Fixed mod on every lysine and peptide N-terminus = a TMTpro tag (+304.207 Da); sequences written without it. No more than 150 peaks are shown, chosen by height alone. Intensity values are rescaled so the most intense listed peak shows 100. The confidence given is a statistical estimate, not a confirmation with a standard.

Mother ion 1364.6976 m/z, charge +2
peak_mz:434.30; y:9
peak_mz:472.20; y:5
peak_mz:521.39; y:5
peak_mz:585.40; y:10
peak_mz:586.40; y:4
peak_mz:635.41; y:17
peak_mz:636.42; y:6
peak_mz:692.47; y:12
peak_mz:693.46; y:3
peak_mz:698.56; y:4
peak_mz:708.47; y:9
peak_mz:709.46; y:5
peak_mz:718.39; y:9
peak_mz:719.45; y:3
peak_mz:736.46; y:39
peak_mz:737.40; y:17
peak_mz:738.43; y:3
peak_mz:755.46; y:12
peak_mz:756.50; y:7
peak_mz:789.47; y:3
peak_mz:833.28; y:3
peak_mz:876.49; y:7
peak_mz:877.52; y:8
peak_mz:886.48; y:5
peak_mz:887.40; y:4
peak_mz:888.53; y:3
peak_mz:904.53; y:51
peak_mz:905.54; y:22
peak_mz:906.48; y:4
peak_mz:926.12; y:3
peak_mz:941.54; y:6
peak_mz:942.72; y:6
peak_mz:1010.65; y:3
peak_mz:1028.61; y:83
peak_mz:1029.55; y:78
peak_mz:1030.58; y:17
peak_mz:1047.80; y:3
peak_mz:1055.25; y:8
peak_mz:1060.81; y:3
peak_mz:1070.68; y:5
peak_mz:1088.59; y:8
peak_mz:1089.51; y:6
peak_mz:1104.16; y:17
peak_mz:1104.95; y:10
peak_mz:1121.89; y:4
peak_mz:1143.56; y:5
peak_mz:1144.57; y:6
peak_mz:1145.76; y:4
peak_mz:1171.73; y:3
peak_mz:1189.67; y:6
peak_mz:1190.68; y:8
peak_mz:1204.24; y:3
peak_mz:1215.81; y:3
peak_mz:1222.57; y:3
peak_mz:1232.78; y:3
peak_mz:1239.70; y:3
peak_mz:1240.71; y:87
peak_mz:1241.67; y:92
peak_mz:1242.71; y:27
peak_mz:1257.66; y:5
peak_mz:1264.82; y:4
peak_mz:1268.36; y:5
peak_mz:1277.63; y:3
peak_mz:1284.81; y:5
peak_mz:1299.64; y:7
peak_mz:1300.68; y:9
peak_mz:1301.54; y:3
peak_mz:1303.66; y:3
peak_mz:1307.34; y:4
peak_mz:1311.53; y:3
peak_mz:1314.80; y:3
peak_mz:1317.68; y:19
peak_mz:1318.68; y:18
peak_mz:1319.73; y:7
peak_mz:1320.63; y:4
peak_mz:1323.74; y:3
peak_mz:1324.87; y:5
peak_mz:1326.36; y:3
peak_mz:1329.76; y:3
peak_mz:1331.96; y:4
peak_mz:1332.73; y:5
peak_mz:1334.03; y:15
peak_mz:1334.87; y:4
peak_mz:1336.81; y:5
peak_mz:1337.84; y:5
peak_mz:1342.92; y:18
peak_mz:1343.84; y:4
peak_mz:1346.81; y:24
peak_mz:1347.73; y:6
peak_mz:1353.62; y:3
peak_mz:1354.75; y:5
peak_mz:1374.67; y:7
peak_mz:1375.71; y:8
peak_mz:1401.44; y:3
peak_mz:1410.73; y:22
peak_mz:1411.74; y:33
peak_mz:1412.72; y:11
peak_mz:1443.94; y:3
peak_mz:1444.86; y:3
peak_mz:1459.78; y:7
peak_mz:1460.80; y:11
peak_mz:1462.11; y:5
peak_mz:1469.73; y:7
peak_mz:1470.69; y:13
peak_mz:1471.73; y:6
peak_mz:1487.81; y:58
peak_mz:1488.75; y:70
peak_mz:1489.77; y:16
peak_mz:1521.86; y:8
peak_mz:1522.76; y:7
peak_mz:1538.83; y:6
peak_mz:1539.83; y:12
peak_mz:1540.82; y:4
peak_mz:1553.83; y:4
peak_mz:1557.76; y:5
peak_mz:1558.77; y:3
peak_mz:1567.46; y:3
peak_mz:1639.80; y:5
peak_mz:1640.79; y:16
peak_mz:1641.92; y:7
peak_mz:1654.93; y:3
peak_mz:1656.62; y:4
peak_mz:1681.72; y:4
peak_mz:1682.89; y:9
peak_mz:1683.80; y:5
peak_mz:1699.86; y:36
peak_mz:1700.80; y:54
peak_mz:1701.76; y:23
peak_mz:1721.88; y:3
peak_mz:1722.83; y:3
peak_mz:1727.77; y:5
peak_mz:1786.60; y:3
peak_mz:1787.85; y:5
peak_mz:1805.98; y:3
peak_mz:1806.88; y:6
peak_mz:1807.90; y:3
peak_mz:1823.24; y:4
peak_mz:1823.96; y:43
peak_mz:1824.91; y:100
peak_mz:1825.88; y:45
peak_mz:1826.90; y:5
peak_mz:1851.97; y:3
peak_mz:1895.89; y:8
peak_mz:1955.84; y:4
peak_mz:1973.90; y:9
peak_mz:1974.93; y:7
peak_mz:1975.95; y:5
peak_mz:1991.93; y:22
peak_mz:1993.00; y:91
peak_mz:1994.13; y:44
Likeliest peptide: ESNTPAPSTQ[+0.9840]GLPDSWGIIAEPR
Reliability: very weak, 35%
Could also be: ESNTPAPSTQGLPDSWGIIAEPR picked at isotope +1, very weak, 20%
The extra dalton could be deamidation or an isotope peak.
Neutral mass: 2727.381 Da
Fragment matches, taking the likeliest candidate: 434.30 [b1] | 472.20 [y4] | 521.39 [b2] | 585.40 [y5] | 586.40 [y5 M+1] | 635.41 [b3] | 636.42 [b3 M+1] | 698.56 [y6] | 708.47 [a4] | 718.39 [b4-H2O] | 736.46 [b4] | 755.46 [y7] | 756.50 [y7 M+1] | 876.49 [a6] | 886.48 [b6-H2O] | 904.53 [b6] | 905.54 [b6 M+1] | 941.54 [y8] | 1010.65 [y9-H2O] | 1028.61 [y9] | 1088.59 [b8] | 1089.51 [b8 M+1] | 1143.56 [y10] | 1189.67 [b9] | 1222.57 [y11-H2O] | 1240.71 [y11] | 1300.68 [b10-H2O] | 1301.54 [b10-H2O M+1] | 1318.68 [b10] | 1319.73 [b10 M+1] | 1336.81 [y12-NH3] | 1337.84 [y12-NH3 M+1] | 1375.71 [b11] | 1410.73 [y13] | 1460.80 [a12] | 1470.69 [b12-H2O] | 1488.75 [b12] | 1489.77 [b12 M+1] | 1521.86 [y14-H2O] | 1539.83 [y14] | 1540.82 [y14 M+1] | 1640.79 [y15] | 1641.92 [y15 M+1] | 1682.89 [b14-H2O] | 1700.80 [b14] | 1701.76 [b14 M+1] | 1787.85 [b15] | 1806.88 [y17-H2O] | 1824.91 [y17] | 1825.88 [y17 M+1] | 1895.89 [y18] | 1973.90 [b16] | 1993.00 [y19] | 1994.13 [y19 M+1]

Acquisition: The sample material stems from Homo sapiens. Recorded for this sample: strain: HEK293T; material: cultured cells; extract: AHA-labelled newly synthesized proteins, streptavidin enrichment. Protein cleavage by trypsin. Fragment spectra were generated by CID and measured on Orbitrap Fusion Lumos. Fragment m/z values are accurate only to about 0.5.